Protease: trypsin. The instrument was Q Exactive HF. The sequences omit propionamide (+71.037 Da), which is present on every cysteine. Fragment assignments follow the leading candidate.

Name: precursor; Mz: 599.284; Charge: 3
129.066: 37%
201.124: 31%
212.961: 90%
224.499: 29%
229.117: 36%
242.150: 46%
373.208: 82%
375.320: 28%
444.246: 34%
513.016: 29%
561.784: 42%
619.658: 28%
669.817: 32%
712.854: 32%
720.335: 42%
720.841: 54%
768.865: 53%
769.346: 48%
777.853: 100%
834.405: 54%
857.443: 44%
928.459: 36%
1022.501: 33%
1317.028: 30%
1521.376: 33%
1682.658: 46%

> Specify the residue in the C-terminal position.
Lysine (K).

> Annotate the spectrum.
mz,ion
373.208,y3+
444.246,y4+
857.443,y8+
928.459,y9+
561.784,y11++
669.817,y13++
720.335,y14++
777.853,y15++
834.405,y16++
129.066,b2+
242.150,b3+
769.346,y15-NH3++
201.124,LD-CO internal
229.117,LD internal
720.841,y14++ 13C

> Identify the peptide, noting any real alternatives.
GALDTTDGHAGLNEAPEK
Reliability: 0.99